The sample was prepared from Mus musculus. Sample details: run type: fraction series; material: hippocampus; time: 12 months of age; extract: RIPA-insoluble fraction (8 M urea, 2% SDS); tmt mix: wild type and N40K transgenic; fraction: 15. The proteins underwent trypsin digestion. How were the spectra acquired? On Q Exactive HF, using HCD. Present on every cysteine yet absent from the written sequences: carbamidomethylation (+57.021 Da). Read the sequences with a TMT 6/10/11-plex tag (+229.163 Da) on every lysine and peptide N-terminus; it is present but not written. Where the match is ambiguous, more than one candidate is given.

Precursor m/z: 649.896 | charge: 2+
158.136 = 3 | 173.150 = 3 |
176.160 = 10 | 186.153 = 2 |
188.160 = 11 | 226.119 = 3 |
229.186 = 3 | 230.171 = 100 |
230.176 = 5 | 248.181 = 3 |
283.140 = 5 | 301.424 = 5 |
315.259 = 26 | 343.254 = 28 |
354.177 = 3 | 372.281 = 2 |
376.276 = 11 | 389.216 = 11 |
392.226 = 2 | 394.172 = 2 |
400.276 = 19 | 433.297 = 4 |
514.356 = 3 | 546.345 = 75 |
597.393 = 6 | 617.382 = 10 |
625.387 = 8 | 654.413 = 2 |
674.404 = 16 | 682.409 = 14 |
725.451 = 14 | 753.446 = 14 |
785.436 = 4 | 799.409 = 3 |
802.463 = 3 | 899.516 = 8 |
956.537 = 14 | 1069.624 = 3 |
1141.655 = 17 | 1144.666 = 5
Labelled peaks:
int. PQ 226.119
tag ion 230.171
int. GPQ 283.140
a1 315.259
b1 343.254
int. PQGA 354.177
a2 372.281
y1 376.276
b2 400.276
y2 433.297
y3 546.345
a4 597.393
y4 617.382
b4 625.387
a5 654.413
y5 674.404
b5 682.409
a6 725.451
b6 753.446
y6-NH3 785.436
y6 802.463
y7 899.516
y8 956.537
Candidates, best first:
1. IGPQGAP[Oxidation]GK | 65%
2. LGPQGAP[Oxidation]GK | 25%